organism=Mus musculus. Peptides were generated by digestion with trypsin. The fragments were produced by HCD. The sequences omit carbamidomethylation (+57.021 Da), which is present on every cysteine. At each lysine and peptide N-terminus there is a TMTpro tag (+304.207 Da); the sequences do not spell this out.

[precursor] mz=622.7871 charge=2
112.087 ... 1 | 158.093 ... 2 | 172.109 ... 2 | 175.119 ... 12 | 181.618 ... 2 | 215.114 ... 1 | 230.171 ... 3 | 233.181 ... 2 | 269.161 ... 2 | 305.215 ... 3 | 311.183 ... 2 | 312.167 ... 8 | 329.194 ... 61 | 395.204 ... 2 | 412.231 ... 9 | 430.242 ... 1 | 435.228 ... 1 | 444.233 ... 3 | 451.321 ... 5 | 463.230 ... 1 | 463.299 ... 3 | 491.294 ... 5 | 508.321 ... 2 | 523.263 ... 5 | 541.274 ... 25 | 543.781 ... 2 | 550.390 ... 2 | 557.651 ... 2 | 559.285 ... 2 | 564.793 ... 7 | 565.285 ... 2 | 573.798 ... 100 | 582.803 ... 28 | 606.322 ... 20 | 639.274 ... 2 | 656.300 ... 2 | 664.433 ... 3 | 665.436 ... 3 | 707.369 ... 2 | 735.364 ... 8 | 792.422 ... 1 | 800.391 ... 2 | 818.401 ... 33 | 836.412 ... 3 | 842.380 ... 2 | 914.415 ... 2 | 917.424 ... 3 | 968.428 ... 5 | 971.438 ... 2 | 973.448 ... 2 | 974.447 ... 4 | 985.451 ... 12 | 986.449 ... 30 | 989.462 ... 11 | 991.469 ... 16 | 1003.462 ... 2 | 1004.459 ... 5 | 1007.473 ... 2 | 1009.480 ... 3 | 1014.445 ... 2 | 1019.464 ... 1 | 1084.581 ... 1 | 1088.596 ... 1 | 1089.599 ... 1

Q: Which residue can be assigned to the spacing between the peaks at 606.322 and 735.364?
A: Peak-to-peak difference 129.042; matches glutamate (E), residue mass 129.043.

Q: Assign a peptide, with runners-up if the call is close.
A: WDET[Phospho]PGR
Estimated confidence: firm

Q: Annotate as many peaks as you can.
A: Imm-R-NH3 112.087; y1-NH3 158.093; y1 175.119; y2-NH3 215.114; tag ion 305.215; y3-H2O 311.183; y3-NH3 312.167; y3 329.194; y4-H3PO4 412.231; a1 463.299; b1 491.294; y5-H3PO4 541.274; precursor-H3PO4(2+) 573.798; b2 606.322; y6-H3PO4 656.300; a3 707.369; b3 735.364; b4-H3PO4 818.401

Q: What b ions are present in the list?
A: b1, b2 and b3.